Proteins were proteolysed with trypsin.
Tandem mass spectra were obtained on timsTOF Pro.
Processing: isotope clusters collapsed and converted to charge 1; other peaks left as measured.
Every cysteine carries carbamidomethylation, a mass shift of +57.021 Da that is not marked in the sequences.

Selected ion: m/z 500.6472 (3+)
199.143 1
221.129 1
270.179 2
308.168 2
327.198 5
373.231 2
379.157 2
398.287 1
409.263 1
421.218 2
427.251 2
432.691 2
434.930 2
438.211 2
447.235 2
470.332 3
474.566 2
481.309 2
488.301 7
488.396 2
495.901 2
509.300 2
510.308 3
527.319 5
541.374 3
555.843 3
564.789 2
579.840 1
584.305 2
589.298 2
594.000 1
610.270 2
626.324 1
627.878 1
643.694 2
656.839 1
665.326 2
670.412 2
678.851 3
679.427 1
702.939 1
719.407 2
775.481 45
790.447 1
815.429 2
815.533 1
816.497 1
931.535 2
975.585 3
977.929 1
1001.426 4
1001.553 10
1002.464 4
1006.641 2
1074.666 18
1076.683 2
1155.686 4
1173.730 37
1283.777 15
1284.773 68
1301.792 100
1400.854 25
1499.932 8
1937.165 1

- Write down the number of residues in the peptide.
  It has 13 residues.

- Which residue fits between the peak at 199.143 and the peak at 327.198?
  The match is glutamine (Q): gap 128.055, residue mass 128.059.

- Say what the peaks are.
  470.332 → y_4
541.374 → y_5
775.481 → y_7
975.585 → y_8
488.301 → y_8 2+
1074.666 → y_9
1173.730 → y_10
1301.792 → y_11
1400.854 → y_12
199.143 → b_2
327.198 → b_3
1284.773 → y_11-NH3
1499.932 → precursor
527.319 → QVVK[Lactyl] internal

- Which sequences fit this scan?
  1) VVQVVK[Lactyl]PHAPLIK, probable, 90%

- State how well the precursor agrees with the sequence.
  Calculated m/z 500.6485 implies an error of -2.5 ppm.

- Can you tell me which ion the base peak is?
  The m/z 1301.792 peak is y_11, meaning the last 11 residues (QVVKPHAPLIK), charge 1+.

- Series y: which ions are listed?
  y4, y5, y7, y8, y9, y10, y11 and y12.